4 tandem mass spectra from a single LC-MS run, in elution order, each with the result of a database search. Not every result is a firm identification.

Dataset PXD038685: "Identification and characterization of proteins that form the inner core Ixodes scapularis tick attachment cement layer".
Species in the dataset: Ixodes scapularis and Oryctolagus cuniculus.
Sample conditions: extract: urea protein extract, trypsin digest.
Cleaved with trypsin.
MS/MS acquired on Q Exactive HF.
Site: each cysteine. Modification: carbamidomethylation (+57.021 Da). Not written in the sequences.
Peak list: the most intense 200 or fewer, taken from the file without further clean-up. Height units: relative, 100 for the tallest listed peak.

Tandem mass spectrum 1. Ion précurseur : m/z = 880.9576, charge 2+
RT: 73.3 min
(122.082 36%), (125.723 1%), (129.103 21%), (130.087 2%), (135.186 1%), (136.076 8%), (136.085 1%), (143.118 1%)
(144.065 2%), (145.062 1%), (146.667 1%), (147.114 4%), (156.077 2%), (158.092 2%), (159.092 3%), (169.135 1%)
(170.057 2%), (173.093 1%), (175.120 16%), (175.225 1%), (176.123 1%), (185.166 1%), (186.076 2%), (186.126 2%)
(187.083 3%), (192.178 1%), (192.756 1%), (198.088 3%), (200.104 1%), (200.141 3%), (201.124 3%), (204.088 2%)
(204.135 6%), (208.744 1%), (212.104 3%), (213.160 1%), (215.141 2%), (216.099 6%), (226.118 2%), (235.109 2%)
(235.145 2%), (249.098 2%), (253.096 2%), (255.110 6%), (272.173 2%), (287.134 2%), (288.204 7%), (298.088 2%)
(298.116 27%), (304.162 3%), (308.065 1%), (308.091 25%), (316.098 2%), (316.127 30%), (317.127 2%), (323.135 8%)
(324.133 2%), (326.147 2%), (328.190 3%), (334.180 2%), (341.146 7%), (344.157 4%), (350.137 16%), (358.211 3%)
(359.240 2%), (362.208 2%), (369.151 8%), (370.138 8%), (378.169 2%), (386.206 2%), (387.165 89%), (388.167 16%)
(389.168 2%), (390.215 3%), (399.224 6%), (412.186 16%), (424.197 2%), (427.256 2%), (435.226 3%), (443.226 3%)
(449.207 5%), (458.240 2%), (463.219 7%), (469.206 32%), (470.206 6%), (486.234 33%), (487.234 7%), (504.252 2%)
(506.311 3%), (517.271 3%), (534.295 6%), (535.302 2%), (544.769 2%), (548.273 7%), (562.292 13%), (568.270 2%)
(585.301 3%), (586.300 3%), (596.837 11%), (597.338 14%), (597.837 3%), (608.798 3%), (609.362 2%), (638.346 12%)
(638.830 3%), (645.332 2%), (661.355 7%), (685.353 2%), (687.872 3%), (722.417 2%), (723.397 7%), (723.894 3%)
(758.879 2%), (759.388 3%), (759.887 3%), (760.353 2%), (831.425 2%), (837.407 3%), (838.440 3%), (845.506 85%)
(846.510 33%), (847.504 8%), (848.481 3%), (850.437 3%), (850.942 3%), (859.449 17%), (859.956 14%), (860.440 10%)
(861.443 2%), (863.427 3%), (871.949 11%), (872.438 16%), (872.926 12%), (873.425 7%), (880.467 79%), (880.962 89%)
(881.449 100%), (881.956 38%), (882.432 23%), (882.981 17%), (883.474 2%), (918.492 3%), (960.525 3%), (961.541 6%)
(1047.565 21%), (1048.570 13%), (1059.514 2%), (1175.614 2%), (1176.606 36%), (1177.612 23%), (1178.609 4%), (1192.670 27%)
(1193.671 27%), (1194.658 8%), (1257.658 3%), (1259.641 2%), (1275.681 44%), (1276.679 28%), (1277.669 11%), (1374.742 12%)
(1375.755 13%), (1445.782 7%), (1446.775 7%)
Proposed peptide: [+43.0058]-GSQAVVESDPNKFALR, probability 0.55; or another sequence or form, probability 0.45
Observed mass: 1759.901 Da
Marked peaks: 158.09 -> y1-NH3; 170.06 -> b2-H2O; 175.12 -> y1; 176.12 -> y1 isotope; 198.09 -> int. SQ-H2O; 200.10 -> int. QA; 212.10 -> int. PN; 216.10 -> int. SQ; 287.13 -> int. SQA; 288.20 -> y2; 298.12 -> b3-H2O; 316.13 -> b3; 317.13 -> b3 isotope; 328.19 -> int. VVE; 359.24 -> y3; 369.15 -> b4-H2O; 370.14 -> b4-NH3; 386.21 -> int. SQAV; 387.17 -> b4; 388.17 -> b4 isotope; 389.17 -> b4 2nd isotope; 390.22 -> int. NKF; 399.22 -> int. AVVE; 458.24 -> a5; 469.21 -> b5-NH3; 470.21 -> b5-NH3 isotope; 486.23 -> b5; 487.23 -> b5 isotope; 506.31 -> y4; 568.27 -> b6-NH3; 585.30 -> b6; 638.35 -> y11²⁺; 687.87 -> y12²⁺; 723.40 -> y13²⁺; 723.89 -> y13²⁺ isotope; 845.51 -> y7; 846.51 -> y7 isotope; 871.95 -> parent-H2O²⁺; 872.44 -> parent-NH3²⁺; 960.53 -> y8; 1047.57 -> y9; 1048.57 -> y9 isotope; 1176.61 -> y10; 1177.61 -> y10 isotope; 1178.61 -> y10 2nd isotope; 1257.66 -> y11-H2O; 1275.68 -> y11; 1276.68 -> y11 isotope; 1374.74 -> y12; 1375.76 -> y12 isotope; 1445.78 -> y13; 1446.78 -> y13 isotope

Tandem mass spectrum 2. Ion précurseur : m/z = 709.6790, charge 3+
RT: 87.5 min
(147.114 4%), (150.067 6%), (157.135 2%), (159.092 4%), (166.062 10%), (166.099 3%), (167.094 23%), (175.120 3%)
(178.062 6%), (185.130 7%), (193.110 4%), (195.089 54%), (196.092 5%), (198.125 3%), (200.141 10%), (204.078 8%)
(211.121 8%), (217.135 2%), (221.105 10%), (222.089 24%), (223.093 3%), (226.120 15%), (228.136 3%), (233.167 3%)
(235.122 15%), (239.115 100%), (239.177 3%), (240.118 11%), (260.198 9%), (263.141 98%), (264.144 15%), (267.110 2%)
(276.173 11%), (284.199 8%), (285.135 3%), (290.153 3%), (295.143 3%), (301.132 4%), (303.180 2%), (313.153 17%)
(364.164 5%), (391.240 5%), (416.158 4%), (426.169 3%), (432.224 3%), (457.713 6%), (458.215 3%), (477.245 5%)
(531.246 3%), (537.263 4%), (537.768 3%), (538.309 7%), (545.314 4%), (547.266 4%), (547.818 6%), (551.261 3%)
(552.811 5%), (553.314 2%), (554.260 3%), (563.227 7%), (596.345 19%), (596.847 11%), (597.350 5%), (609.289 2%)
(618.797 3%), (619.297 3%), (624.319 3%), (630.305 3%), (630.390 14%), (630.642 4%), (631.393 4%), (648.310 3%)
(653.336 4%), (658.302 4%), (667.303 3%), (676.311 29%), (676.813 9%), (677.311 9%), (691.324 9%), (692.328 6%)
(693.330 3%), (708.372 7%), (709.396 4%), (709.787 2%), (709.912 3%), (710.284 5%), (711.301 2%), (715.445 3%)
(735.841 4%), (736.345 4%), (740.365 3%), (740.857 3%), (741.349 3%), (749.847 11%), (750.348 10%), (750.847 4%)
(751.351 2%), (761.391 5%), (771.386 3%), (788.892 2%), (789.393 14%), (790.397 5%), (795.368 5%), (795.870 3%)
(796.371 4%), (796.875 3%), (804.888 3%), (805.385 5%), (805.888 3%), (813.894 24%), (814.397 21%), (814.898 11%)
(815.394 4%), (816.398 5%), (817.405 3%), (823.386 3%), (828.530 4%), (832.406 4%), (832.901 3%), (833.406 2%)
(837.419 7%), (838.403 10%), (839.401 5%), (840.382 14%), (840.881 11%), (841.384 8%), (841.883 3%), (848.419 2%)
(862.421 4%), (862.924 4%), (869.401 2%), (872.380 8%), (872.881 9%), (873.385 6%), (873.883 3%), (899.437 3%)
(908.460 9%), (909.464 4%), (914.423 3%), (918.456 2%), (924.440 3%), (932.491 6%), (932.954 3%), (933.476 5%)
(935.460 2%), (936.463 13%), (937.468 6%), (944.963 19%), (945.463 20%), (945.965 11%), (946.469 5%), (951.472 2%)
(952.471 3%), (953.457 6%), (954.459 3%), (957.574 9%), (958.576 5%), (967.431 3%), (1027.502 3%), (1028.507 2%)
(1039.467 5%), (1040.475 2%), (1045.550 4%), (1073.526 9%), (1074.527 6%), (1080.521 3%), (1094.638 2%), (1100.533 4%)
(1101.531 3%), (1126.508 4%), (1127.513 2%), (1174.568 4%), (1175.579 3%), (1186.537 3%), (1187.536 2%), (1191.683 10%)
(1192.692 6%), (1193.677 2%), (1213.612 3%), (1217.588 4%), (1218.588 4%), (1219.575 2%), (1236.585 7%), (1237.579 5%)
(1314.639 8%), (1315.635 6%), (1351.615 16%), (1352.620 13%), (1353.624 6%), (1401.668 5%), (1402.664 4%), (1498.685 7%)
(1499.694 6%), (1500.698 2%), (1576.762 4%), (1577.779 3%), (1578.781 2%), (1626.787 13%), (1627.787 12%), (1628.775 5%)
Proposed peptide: THPQSPHEIFHYDFKPF, probability 0.99
Mods: none
Observed mass: 2126.015 Da
Marked peaks: 211.12 -> a2; 221.11 -> b2-H2O; 239.12 -> b2; 240.12 -> b2 isotope; 263.14 -> y2; 264.14 -> y2 isotope; 295.14 -> int. PQS-H2O; 313.15 -> int. PQS; 364.16 -> int. PHE; 391.24 -> y3; 416.16 -> int. HYD; 426.17 -> int. YDF; 457.71 -> b8²⁺; 458.22 -> b8²⁺ isotope; 538.31 -> y4; 547.27 -> int. PQSPH; 551.26 -> b5; 563.23 -> int. FHYD; 624.32 -> int. PHEIF; 630.31 -> b6-H2O; 648.31 -> b6; 653.34 -> y5; 676.31 -> int. PQSPHE; 677.31 -> int. PQSPHE isotope; 740.37 -> y11²⁺; 788.89 -> y12²⁺; 795.37 -> b13²⁺; 795.87 -> b13²⁺ isotope; 796.37 -> b13²⁺ 2nd isotope; 796.88 -> b13²⁺ 3rd isotope; 816.40 -> y6; 817.41 -> y6 isotope; 832.41 -> y13²⁺; 832.90 -> y13²⁺ isotope; 833.41 -> y13²⁺ 2nd isotope; 914.42 -> b8; 924.44 -> b15-NH3²⁺; 932.95 -> b15²⁺; 935.46 -> y7-H2O; 944.96 -> y15²⁺; 945.46 -> y15²⁺ isotope; 945.97 -> y15²⁺ 2nd isotope; 946.47 -> y15²⁺ 3rd isotope; 953.46 -> y7; 954.46 -> y7 isotope; 1027.50 -> b9; 1028.51 -> b9 isotope; 1100.53 -> y8; 1101.53 -> y8 isotope; 1174.57 -> b10; 1175.58 -> b10 isotope; 1213.61 -> y9; 1576.76 -> y12

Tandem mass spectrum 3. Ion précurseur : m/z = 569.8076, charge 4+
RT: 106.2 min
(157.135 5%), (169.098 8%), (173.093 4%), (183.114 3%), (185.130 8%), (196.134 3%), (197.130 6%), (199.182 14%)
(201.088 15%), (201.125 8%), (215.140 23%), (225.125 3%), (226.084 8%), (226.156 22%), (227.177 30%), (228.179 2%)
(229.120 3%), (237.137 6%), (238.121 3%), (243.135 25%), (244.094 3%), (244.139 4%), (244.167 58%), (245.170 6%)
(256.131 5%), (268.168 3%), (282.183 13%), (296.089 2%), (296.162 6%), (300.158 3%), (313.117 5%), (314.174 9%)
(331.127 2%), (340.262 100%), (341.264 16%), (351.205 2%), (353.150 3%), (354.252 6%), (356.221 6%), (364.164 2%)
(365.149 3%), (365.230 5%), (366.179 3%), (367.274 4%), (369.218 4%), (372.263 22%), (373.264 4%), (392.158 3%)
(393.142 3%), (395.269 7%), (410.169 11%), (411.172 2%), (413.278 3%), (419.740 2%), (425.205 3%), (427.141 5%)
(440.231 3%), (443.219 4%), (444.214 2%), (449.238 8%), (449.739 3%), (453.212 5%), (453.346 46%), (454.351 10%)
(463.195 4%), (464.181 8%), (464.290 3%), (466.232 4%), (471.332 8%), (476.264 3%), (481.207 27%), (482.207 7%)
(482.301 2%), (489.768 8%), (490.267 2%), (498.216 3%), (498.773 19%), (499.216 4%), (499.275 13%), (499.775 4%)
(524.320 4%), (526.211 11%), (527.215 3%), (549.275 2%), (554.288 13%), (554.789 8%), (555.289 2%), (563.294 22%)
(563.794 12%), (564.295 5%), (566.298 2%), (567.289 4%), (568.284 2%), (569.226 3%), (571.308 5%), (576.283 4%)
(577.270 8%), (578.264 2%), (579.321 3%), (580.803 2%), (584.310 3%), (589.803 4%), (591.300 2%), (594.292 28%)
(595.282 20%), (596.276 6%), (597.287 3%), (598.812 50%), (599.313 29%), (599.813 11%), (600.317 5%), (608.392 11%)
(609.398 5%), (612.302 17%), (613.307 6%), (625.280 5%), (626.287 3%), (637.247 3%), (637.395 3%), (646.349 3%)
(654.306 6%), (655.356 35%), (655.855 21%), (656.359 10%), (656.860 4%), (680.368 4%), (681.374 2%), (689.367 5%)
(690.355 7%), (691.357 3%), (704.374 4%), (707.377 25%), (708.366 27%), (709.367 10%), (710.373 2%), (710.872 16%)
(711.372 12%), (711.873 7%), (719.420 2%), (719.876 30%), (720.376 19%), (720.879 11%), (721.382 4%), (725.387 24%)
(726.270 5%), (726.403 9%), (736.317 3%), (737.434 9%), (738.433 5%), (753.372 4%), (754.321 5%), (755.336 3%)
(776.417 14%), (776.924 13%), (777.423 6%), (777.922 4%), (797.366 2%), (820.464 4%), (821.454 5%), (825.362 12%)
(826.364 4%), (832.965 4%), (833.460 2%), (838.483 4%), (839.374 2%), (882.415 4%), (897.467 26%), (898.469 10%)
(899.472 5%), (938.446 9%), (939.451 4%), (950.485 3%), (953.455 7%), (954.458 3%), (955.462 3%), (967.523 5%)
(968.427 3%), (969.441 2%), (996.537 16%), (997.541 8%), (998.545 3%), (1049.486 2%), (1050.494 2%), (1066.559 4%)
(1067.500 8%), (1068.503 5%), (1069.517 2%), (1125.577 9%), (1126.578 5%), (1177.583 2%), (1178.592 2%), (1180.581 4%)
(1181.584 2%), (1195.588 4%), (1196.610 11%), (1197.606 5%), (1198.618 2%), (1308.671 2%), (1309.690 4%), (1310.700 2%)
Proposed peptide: ENSPALLLELAEVCEHVKPK, probability 0.75; or another sequence or form, probability 0.25
Observed mass: 2275.201 Da
Marked peaks: 157.14 -> int. AL-CO; 169.10 -> int. PA; 173.09 -> int. AE-CO; 185.13 -> int. AL; 199.18 -> int. LL-CO; 201.09 -> int. AE; 201.13 -> int. EV-CO; 215.14 -> int. LE-CO; 225.13 -> int. LE-H2O; 226.08 -> b2-H2O; 226.16 -> y2-H2O; 227.18 -> int. LL; 228.18 -> int. LL isotope; 229.12 -> int. EV; 237.14 -> int. HV; 238.12 -> int. SPA-H2O; 243.14 -> int. LE; 244.09 -> b2; 244.14 -> int. LE isotope; 244.17 -> y2; 245.17 -> y2 isotope; 256.13 -> int. SPA; 282.18 -> int. PAL; 296.16 -> int. ELA-H2O; 300.16 -> int. AEV; 313.12 -> b3-H2O; 314.17 -> int. ELA; 331.13 -> b3; 340.26 -> int. LLL; 341.26 -> int. LLL isotope; 354.25 -> y3-H2O; 356.22 -> int. LLE; 365.23 -> int. HVK; 366.18 -> int. EHV; 369.22 -> y6²⁺; 372.26 -> y3; 373.26 -> y3 isotope; 395.27 -> int. PALL; 410.17 -> b4-H2O; 411.17 -> b4-H2O isotope; 427.14 -> int. CEH; 440.23 -> y7-H2O²⁺; 443.22 -> int. ELAE; 449.24 -> y7²⁺; 449.74 -> y7²⁺ isotope; 471.33 -> y4; 481.21 -> b5-H2O; 482.21 -> b5-H2O isotope; 489.77 -> y8-H2O²⁺; 490.27 -> y8-H2O²⁺ isotope; 498.77 -> y8²⁺; 499.22 -> b5; 499.28 -> y8²⁺ isotope; 499.78 -> y8²⁺ 2nd isotope; 526.21 -> int. VCEH; 527.22 -> int. VCEH isotope; 554.29 -> y9-H2O²⁺; 554.79 -> y9-H2O²⁺ isotope; 555.29 -> y9-H2O²⁺ 2nd isotope; 563.29 -> y9²⁺; 563.79 -> y9²⁺ isotope; 564.30 -> y9²⁺ 2nd isotope; 584.31 -> a6; 589.80 -> y10-H2O²⁺; 594.29 -> b6-H2O; 595.28 -> b6-NH3; 598.81 -> y10²⁺; 599.31 -> y10²⁺ isotope; 599.81 -> y10²⁺ 2nd isotope; 600.32 -> y10²⁺ 3rd isotope; 608.39 -> y5; 609.40 -> y5 isotope; 612.30 -> b6; 613.31 -> b6 isotope; 637.40 -> int. PALLLE; 646.35 -> y11-H2O²⁺; 655.36 -> y11²⁺; 655.86 -> y11²⁺ isotope; 656.36 -> y11²⁺ 2nd isotope; 656.86 -> y11²⁺ 3rd isotope; 707.38 -> b7-H2O; 708.37 -> b7-NH3; 709.37 -> b7-NH3 isotope; 710.37 -> b7-NH3 2nd isotope; 710.87 -> y12-H2O²⁺; 711.37 -> y12-H2O²⁺ isotope; 711.87 -> y12-H2O²⁺ 2nd isotope; 719.42 -> y6-H2O; 719.88 -> y12²⁺; 720.38 -> y12²⁺ isotope; 720.88 -> y12²⁺ 2nd isotope; 721.38 -> y12²⁺ 3rd isotope; 725.39 -> b7; 737.43 -> y6; 738.43 -> y6 isotope; 776.42 -> y13²⁺; 776.92 -> y13²⁺ isotope; 777.42 -> y13²⁺ 2nd isotope; 777.92 -> y13²⁺ 3rd isotope; 820.46 -> b8-H2O; 821.45 -> b8-NH3; 832.97 -> y14²⁺; 833.46 -> y14²⁺ isotope; 897.47 -> y7; 898.47 -> y7 isotope; 899.47 -> y7 2nd isotope; 950.49 -> b9-NH3; 967.52 -> b9; 996.54 -> y8; 997.54 -> y8 isotope; 998.55 -> y8 2nd isotope; 1125.58 -> y9; 1126.58 -> y9 isotope; 1196.61 -> y10; 1197.61 -> y10 isotope; 1198.62 -> y10 2nd isotope; 1309.69 -> y11; 1310.70 -> y11 isotope

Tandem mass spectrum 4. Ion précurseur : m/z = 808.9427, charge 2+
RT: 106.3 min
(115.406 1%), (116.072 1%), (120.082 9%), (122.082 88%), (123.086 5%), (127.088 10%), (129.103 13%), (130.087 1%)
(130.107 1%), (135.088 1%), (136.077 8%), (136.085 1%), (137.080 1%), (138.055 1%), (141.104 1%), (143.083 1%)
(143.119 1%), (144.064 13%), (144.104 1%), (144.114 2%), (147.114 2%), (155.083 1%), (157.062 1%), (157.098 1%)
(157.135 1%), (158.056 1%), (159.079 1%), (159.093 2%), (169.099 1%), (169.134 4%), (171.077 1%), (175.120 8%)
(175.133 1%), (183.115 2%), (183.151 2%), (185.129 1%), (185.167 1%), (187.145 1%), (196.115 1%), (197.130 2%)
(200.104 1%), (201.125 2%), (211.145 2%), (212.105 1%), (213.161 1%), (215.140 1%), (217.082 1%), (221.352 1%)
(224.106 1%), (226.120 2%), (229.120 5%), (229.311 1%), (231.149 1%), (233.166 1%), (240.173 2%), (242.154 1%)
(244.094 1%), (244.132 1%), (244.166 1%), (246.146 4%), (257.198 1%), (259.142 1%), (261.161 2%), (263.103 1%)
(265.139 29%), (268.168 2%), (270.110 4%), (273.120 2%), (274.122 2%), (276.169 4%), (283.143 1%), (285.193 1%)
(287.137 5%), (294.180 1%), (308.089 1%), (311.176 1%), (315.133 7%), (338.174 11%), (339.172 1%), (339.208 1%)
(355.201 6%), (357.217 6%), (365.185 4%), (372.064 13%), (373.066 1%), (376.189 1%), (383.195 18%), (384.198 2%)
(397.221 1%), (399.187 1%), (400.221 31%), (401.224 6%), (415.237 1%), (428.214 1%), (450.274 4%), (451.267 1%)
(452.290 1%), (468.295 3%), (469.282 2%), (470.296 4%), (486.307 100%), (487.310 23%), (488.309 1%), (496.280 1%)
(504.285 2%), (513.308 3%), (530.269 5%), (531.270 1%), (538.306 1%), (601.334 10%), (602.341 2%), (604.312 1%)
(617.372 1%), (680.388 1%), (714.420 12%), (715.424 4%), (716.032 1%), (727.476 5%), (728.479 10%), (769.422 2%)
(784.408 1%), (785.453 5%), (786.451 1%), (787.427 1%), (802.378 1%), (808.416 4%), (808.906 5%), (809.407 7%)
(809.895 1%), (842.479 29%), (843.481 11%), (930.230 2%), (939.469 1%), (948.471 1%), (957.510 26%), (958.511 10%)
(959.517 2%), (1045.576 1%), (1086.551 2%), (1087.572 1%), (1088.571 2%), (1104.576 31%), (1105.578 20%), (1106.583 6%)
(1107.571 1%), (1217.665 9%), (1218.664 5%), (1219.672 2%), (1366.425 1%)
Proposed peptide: IDK[+43.0058]LFDGALDPLTR, probability 0.90
Mods: carbamylation on K3
Observed mass: 1615.871 Da
Marked peaks: 120.08 -> imm(F); 157.14 -> int. AL-CO; 175.12 -> y1; 183.15 -> int. PL-CO; 185.13 -> int. AL; 187.15 -> int. LT-CO; 197.13 -> int. LT-H2O; 201.13 -> a2; 211.15 -> int. PL; 215.14 -> int. LT; 229.12 -> b2; 233.17 -> int. LF-CO; 242.15 -> int. GAL; 244.09 -> int. DGA; 257.20 -> int. K[+43.0058]L-CO; 259.14 -> y2-NH3; 261.16 -> int. LF; 263.10 -> int. FD; 276.17 -> y2; 285.19 -> int. K[+43.0058]L; 287.14 -> int. DK[+43.0058]; 376.19 -> int. LFD; 383.20 -> b3-NH3; 384.20 -> b3-NH3 isotope; 400.22 -> b3; 401.22 -> b3 isotope; 468.30 -> y4-H2O; 469.28 -> y4-NH3; 486.31 -> y4; 487.31 -> y4 isotope; 488.31 -> y4 2nd isotope; 496.28 -> b4-NH3; 513.31 -> b4; 601.33 -> y5; 602.34 -> y5 isotope; 714.42 -> y6; 715.42 -> y6 isotope; 785.45 -> y7; 786.45 -> y7 isotope; 842.48 -> y8; 843.48 -> y8 isotope; 957.51 -> y9; 958.51 -> y9 isotope; 959.52 -> y9 2nd isotope; 1104.58 -> y10; 1105.58 -> y10 isotope; 1106.58 -> y10 2nd isotope; 1217.67 -> y11; 1218.66 -> y11 isotope; 1219.67 -> y11 2nd isotope